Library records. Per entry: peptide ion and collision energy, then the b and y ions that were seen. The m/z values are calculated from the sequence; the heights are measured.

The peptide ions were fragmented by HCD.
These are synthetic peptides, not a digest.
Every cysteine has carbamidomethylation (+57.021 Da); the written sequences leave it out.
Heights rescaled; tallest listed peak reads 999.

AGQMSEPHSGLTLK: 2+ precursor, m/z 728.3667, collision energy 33
129.066 / 176 b2; 147.113 / 272 y1; 257.124 / 798 b3;
260.197 / 118 y2; 361.245 / 116 y3; 378.224 / 27 y7(2+);
388.165 / 88 b4; 426.751 / 118 y8(2+); 474.329 / 24 y4;
475.197 / 58 b5; 491.272 / 9 y9(2+); 531.350 / 130 y5;
534.788 / 37 y10(2+); 598.772 / 7 b12(2+); 600.308 / 77 y11(2+);
604.240 / 51 b6; 618.382 / 252 y6; 664.337 / 28 y12(2+);
692.848 / 87 y13(2+); 755.441 / 134 y7; 838.351 / 32 b8;
852.494 / 999 y8; 925.383 / 27 b9; 981.536 / 129 y9;
1068.568 / 434 y10; 1095.489 / 32 b11; 1196.536 / 34 b12;
1199.609 / 231 y11; 1309.620 / 23 b13; 1327.667 / 7 y12

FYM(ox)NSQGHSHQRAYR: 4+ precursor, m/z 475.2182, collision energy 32
175.119 / 132 y1; 311.139 / 102 b2; 347.193 / 55 y5(2+);
352.181 / 49 y8(3+); 371.188 / 85 y9(3+); 409.219 / 44 y3;
415.723 / 168 y6(2+); 442.885 / 181 y11(3+); 459.239 / 495 y7(2+);
480.900 / 283 y12(3+); 527.768 / 278 y8(2+); 529.911 / 744 y13(3+);
556.279 / 957 y9(2+); 584.266 / 452 y14(3+); 620.308 / 443 y10(2+);
663.824 / 820 y11(2+); 720.846 / 999 y12(2+); 794.363 / 120 y13(2+)

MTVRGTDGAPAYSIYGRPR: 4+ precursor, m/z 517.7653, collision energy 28
175.119 / 19 y1; 233.095 / 21 b2; 381.184 / 13 b7(2+);
393.880 / 655 y10(3+); 409.695 / 44 b8(2+); 424.741 / 50 y7(2+);
445.213 / 17 b9(2+); 493.740 / 12 b10(2+); 506.272 / 225 y8(2+);
541.791 / 236 y9(2+); 579.632 / 21 y16(3+); 590.317 / 999 y10(2+);
612.655 / 222 y17(3+); 625.836 / 18 y11(2+); 646.334 / 566 b6;
646.338 / 566 y18(3+); 654.346 / 70 y12(2+); 711.860 / 26 y13(2+);
761.361 / 26 b7; 762.384 / 19 y14(2+); 818.383 / 181 b8;
889.420 / 255 b9; 1011.537 / 11 y8